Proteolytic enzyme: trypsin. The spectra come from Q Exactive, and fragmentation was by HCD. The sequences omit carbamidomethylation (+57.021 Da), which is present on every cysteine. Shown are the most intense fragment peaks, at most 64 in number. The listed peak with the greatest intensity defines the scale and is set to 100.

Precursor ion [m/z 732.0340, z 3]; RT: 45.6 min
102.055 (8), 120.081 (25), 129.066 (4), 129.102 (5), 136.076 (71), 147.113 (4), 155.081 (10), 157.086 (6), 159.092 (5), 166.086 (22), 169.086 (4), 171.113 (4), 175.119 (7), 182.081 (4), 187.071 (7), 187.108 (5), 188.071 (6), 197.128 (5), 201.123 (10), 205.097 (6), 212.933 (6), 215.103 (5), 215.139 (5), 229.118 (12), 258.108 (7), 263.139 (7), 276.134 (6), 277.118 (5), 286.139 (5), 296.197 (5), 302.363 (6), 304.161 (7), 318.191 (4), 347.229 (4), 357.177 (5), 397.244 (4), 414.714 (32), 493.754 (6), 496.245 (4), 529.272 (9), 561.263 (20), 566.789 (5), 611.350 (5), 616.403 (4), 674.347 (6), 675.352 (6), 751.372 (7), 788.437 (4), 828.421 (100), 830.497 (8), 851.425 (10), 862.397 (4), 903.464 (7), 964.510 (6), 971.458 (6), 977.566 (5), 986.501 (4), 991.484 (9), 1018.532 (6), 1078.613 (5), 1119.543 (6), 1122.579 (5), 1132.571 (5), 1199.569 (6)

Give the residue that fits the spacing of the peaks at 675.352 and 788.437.
The difference is 113.085, which corresponds to leucine or isoleucine (L/I), residue mass 113.084.

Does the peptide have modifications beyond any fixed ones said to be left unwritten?
None.

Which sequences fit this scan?
MPVVTFIDTAGAYPGIGAEER (99%)

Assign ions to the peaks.
102.055 (E immonium), 120.081 (F immonium), 129.066 (internal AG), 136.076 (Y immonium), 155.081 (internal PG), 171.113 (internal GI), 175.119 (y1), 197.128 (internal PV), 201.123 (internal VT), 229.118 (internal ID), 258.108 (internal GAE), 296.197 (internal PVV), 304.161 (y2), 397.244 (internal PVVT), 414.714 (y8^2+), 496.245 (y9^2+), 561.263 (y5), 674.347 (y6), 675.352 (b6), 751.372 (y15-H2O^2+), 788.437 (b7), 828.421 (y8), 903.464 (b8), 986.501 (b9-H2O), 991.484 (y9), 1119.543 (y11), 1132.571 (b11)

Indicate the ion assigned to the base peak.
That peak, m/z 828.421, is y8: the last 8 residues (PGIGAEER), charge 1+.

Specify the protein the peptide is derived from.
Acetyl-coenzyme A carboxylase carboxyl transferase subunit alpha (accA, Q5ZXE6), residues 152 to 172.

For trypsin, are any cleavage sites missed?
No missed cleavages.

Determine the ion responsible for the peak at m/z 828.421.
m/z: 828.421 | Ion: y8 | Description: the last 8 residues (PGIGAEER), charge 1+